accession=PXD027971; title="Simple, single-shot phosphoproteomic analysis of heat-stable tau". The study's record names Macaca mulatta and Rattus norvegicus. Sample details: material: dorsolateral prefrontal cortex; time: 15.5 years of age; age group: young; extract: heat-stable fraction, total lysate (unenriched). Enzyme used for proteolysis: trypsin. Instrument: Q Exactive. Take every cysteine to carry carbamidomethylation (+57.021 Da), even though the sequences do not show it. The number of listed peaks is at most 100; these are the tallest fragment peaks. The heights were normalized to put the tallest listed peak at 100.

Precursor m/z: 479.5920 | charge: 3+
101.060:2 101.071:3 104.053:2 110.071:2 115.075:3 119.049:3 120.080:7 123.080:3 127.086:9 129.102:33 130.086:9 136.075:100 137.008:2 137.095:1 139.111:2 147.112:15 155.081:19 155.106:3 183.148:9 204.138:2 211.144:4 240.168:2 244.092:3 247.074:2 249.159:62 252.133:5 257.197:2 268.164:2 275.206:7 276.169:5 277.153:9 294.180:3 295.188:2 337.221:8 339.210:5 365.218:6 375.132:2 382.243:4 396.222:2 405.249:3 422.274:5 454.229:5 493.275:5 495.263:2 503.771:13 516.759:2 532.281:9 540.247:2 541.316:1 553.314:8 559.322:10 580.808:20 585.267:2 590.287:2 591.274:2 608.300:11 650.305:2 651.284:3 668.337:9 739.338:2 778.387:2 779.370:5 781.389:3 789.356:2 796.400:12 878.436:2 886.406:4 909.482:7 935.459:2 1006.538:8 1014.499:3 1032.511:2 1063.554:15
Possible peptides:
1. YLPGPLQDMFKK - 99%
Elemental formula: C68H105N15O17S | Calculated monoisotopic mass: 1435.7534 Da | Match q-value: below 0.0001 | Neutral mass: 1435.754 Da | Stretches of unproven order: Y1-L2
Ion assignments:
136.075,immonium Y
249.159,a2
129.102,y1-H2O
580.808,y10^2
155.081,int PG
1063.554,y9
147.112,y1
503.771,y8^2
796.400,y6
608.300,int PGPLQD
130.086,y1-NH3
127.086,int PG-CO
183.148,int LP-CO
668.337,y5
277.153,b2
532.281,y9^2
553.314,y4
1006.538,y8
909.482,y7
275.206,y2
120.080,immonium F
365.218,int LPGP
276.169,int FK
493.275,int PGPLQ
422.274,y3
454.229,int PLQD
252.133,int PGP
779.370,y6-NH3
211.144,int LP
244.092,int QD
101.071,immonium Q
405.249,y3-NH3
104.053,immonium M
375.132,int QDM
257.197,y2-H2O
495.263,y8-NH3^2
778.387,y6-H2O
585.267,int PLQDM
268.164,int LPG
247.074,int DM
396.222,int GPLQ